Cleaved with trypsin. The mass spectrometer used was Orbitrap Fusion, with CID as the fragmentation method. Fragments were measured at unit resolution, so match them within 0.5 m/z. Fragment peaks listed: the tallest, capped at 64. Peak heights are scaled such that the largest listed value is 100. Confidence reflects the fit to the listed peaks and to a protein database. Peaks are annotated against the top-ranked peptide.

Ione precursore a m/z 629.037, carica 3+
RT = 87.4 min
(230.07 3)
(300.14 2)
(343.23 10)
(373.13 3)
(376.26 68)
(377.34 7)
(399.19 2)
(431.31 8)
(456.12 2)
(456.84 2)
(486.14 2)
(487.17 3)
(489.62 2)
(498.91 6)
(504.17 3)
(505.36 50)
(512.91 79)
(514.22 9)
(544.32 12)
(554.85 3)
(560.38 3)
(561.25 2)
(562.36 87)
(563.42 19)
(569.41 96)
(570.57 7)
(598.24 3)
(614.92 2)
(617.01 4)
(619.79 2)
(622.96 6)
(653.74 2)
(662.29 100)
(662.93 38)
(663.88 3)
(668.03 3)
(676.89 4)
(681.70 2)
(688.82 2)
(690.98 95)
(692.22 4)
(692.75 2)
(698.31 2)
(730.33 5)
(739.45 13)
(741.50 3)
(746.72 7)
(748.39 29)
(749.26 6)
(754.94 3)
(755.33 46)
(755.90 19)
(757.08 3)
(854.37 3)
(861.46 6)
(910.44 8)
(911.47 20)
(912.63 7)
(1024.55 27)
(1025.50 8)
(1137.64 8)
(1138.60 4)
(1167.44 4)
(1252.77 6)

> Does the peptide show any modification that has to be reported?
Yes, a TMT 6/10/11-plex tag on the N-terminus and a TMT 6/10/11-plex tag on K13.

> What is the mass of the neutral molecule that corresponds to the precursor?
1884.089 Da; that is (m/z − 1.00728) times 3.

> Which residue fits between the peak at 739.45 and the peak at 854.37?
It works out to 114.92, which fits aspartate (D) (residue mass 115.03).

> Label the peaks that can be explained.
m/z 343.23: b1
m/z 376.26: y1
m/z 377.34: y1 isotope
m/z 431.31: y6^2+
m/z 505.36: y2
m/z 512.91: b7^2+
m/z 544.32: y3-18
m/z 560.38: b8-18^2+
m/z 562.36: y3
m/z 563.42: y3 isotope
m/z 569.41: b8^2+
m/z 662.29: b10^2+
m/z 690.98: b11^2+
m/z 730.33: y5-18
m/z 739.45: b4
m/z 748.39: y5
m/z 749.26: y5 isotope
m/z 755.33: b12^2+
m/z 854.37: b5
m/z 861.46: y6
m/z 911.47: b6
m/z 912.63: b6 isotope
m/z 1024.55: b7
m/z 1025.50: b7 isotope
m/z 1137.64: b8
m/z 1138.60: b8 isotope
m/z 1252.77: b9

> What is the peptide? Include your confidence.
{"[+229.1629]-LPWIDGLLDAGEK[+229.1629]": "99%"}

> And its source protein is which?
Fructose-bisphosphate aldolase class 2 (fbaA, P0AB72), residues 117 to 129.

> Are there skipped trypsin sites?
No missed sites.

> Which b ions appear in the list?
b1, b4, b5, b6, b7, b8, b9, b10, b11 and b12.